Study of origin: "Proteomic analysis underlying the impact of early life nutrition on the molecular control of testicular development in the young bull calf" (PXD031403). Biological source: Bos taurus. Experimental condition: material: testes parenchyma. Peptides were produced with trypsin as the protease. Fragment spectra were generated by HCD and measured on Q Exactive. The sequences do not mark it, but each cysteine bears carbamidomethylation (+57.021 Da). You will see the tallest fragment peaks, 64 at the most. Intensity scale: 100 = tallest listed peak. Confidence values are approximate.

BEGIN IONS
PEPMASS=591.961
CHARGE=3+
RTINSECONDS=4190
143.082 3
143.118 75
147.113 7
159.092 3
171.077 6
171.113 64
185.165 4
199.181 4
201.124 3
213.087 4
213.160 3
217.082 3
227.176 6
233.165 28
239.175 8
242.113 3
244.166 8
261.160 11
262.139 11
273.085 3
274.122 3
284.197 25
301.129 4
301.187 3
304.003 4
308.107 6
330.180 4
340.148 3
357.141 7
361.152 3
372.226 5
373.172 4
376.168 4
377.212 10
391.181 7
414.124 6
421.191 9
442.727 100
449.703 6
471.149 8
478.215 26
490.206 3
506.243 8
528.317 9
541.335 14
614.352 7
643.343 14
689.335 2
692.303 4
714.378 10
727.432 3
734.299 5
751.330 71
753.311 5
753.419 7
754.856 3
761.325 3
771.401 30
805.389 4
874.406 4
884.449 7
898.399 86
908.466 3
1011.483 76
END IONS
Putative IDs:
- YHYLDLSEPDPSLPK, probability 90%
Theoretical neutral mass: 1772.8621 Da
Matched intensity: 7%
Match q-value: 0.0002
Protein: Ig-like domain-containing protein (IFI47, A0A3Q1LYQ3)
Protein positions: 85-99
Measured neutral mass: 1772.861 Da
Order not shown by the fragments: Y1-H2, Y3-D5, S7-E8, P9-D10, P11-L13
Annotated peaks: 147.113 (y1); 244.166 (y2); 301.129 (b2); 377.212 (y7^2+); 541.335 (y5); 692.303 (b5); 753.419 (y7); 805.389 (b6); 874.406 (b7-18)
Probably mixed in: AVLFCLSEDK (2+), giving 171.113 (b2); 262.139 (y2); 284.197 (b3); 391.181 (y3); 478.215 (y4); 751.330 (y6); 898.399 (y7); 1011.483 (y8)